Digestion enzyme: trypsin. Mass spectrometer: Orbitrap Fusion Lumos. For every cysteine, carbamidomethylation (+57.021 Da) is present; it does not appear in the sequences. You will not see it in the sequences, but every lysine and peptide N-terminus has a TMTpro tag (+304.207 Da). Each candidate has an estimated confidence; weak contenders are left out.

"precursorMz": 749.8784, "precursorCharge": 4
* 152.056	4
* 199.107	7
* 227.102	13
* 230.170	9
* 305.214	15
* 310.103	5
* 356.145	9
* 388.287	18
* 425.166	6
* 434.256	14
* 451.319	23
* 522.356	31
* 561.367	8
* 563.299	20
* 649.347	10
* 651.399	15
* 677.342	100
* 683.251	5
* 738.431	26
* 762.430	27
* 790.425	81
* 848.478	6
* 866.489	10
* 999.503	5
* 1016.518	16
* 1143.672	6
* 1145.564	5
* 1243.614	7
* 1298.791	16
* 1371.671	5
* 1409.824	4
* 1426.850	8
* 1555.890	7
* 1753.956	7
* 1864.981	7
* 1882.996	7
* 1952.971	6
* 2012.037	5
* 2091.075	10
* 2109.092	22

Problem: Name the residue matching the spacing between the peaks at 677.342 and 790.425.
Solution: Between the peaks lies a gap of 113.083, matching leucine or isoleucine (L/I), for which the residue mass is 113.084.

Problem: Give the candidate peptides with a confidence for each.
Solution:
1) EENLPEES(ph)EEQKQSEAK | 99%

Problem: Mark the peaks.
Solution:
ion	m/z
internal-PE-CO	199.11
internal-PE	227.10
intact tag	305.21
internal-PEE	356.15
b1	434.26
y1	451.32
y2	522.36
internal-QK	561.37
b2	563.30
a3	649.35
y3	651.40
b3	677.34
y4	738.43
a4	762.43
b4	790.43
y5-H2O	848.48
y5	866.49
b6-NH3	999.50
b6	1016.52
b7	1145.56
y6	1298.79
y7-NH3	1409.82
y7	1426.85
y8	1555.89
y10-H3PO4	1753.96
y11-H3PO4	1883.00
y12-H3PO4	2012.04
y13-H3PO4	2109.09

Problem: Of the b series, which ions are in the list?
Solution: b1, b2, b3, b4, b6 and b7.